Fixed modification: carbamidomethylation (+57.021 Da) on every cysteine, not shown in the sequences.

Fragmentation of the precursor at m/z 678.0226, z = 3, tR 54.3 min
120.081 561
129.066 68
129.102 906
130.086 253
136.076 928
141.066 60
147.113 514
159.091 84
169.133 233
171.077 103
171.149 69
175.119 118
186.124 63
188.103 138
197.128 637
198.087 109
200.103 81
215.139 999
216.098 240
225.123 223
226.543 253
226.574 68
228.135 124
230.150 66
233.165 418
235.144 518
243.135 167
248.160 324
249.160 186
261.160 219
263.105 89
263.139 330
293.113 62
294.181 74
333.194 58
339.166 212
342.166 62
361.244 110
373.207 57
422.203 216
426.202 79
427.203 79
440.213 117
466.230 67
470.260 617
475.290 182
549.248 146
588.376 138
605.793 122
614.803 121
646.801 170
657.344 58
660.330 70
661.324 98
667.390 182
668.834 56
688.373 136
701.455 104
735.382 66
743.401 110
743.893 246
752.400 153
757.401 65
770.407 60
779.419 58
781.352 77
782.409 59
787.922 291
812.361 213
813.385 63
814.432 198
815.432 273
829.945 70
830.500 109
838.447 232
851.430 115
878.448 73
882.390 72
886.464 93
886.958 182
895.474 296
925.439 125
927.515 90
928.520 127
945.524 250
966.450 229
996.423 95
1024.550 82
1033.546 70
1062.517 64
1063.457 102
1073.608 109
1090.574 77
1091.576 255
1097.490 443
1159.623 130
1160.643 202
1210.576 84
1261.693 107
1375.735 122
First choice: ELNTAQNTSKDELLNLTK
Confidence: very high, 99%
Modifications: none; Molecular formula: C85H146N24O33; Precursor error: -1.2 ppm; Explained intensity: 42%; Species: Fervidobacterium pennivorans; Termini: one end was not made by the enzyme; Order not fixed by the main ion series: E1-L2
Peak assignments: 215.139 = a2, 129.102 = y1-18, 470.260 = ELLN internal, 147.113 = y1, 248.160 = y2, 895.474 = y16^2+, 787.922 = y14^2+, 130.086 = y1-17, 945.524 = y8, 743.893 = y13-17^2+, 838.447 = y15^2+, 225.123 = b2-18, 339.166 = b3-18, 1160.643 = y10, 886.958 = y16-17^2+, 475.290 = y4, 243.135 = b2, 752.400 = y13^2+, 588.376 = y5, 688.373 = y12^2+, 1375.735 = y12, 440.213 = b4-18, 743.401 = y13-18^2+, 361.244 = y3, 830.500 = y7, 1073.608 = y9, 1261.693 = y11, 701.455 = y6, 886.464 = y16-18^2+, 927.515 = y8-18, 829.945 = y15-17^2+, 230.150 = y2-18, 779.419 = y14-17^2+

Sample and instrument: Organism: Fervidobacterium pennivorans DSM 9078. The proteins underwent trypsin digestion. The mass spectrometer was Orbitrap Exploris 480.